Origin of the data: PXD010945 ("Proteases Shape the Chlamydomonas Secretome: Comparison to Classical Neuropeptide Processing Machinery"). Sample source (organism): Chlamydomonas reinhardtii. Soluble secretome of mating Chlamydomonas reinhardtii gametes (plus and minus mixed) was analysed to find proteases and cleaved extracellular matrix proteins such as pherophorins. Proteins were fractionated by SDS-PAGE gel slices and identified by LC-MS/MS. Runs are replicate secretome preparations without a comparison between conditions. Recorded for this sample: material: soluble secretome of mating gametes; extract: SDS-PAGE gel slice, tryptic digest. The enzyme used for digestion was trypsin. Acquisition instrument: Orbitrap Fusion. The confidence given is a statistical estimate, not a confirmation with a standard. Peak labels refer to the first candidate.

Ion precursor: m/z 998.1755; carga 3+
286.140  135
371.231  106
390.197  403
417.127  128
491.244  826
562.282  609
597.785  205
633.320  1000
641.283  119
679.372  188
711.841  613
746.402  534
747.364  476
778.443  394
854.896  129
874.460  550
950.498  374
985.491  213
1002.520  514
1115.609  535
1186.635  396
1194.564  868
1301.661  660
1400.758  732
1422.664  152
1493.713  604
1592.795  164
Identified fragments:
633.320 y7
1194.564 b11
491.244 y5
1301.661 y13
711.841 b13^2
562.282 y6
1493.713 b14
874.460 y9
1115.609 y11
746.402 y8
1002.520 y10
747.364 b14^2
390.197 y4
1186.635 y12
778.443 b7
950.498 b9
985.491 y10-NH3
597.785 b11^2
679.372 b6
1592.795 b15
1422.664 b13
286.140 int. DAV
417.127 int. GDED
Best candidate: LVTHLDVGDEDIDAVVDALQQLAATGEGK
Est. probability: 99%
Modifications: none
Precursor error: +0.3 ppm
Bonds covered: 17 of 28
Protein: Aromatic amino acid beta-eliminating lyase/threonine aldolase domain-containing protein (CHLRE_10g423550v5, A8ICF1)
Position in protein: 329-357
Protein's organism: Chlamydomonas reinhardtii
Neutral mass: 2991.505 Da